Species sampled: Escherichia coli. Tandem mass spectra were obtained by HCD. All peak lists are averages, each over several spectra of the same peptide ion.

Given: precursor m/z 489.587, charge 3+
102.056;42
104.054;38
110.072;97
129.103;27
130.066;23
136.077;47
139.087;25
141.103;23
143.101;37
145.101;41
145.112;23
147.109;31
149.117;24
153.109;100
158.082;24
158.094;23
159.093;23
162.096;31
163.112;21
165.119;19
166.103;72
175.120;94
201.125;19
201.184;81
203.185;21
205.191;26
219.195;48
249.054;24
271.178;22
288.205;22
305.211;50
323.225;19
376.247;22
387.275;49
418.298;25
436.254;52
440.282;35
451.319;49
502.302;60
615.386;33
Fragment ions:
mz,ion
102.06,imm. E
104.05,imm. M
158.09,y1-NH3
175.12,y1
271.18,y2-NH3
288.21,y2
305.21,whole tag
387.28,y3
436.25,b1
502.30,y4
615.39,y5
Match: [+304.2054]-MEDGDLDVLR [secure]
Elemental formula: C54[13C]7H103N16[15N]O22S; Calculated monoisotopic mass: 1465.7389 Da; Intensity explained: 31%; Bond coverage: 6 of 9